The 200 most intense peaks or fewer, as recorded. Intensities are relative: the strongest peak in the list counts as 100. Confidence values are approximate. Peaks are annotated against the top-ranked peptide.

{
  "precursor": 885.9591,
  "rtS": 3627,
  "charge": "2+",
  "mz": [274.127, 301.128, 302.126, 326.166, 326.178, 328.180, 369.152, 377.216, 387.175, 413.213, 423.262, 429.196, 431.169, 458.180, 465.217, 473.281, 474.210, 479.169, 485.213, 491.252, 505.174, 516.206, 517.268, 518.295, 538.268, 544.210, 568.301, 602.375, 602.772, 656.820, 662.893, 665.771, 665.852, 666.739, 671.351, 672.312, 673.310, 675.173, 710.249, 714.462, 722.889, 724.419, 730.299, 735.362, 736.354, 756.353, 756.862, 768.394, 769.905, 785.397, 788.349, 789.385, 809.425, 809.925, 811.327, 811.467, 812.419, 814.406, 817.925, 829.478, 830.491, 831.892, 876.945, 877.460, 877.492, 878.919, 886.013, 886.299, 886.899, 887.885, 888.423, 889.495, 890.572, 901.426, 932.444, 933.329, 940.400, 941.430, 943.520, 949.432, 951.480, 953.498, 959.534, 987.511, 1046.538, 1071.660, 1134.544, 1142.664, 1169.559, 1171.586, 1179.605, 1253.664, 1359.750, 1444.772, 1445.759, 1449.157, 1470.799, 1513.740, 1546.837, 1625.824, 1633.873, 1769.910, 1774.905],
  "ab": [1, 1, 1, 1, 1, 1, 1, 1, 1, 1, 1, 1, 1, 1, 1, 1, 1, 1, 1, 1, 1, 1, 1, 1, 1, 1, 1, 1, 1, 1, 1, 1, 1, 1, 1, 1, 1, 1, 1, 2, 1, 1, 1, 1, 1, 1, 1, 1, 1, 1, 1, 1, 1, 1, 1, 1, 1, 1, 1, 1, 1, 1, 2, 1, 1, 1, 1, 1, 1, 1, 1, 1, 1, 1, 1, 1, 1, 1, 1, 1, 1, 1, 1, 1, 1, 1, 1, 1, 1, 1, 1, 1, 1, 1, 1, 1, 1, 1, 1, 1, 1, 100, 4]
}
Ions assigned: 301.128 b2, 423.262 y3, 544.210 b4, 672.312 b5, 673.310 b5 iso1, 724.419 y6, 756.353 b12(2+), 785.397 b6, 876.945 parent-H2O(2+), 877.460 parent-NH3(2+), 1470.799 y12, 1633.873 y13
Proposed peptide: HYENKLDFSTLYIK
ID confidence: low, 60%
Measured neutral mass: 1769.904 Da

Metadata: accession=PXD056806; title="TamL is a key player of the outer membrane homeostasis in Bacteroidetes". The sample originates from Flavobacterium johnsoniae. Experimental condition: medium: CYE medium. Peptides were produced with trypsin as the protease. These spectra were measured on timsTOF Pro.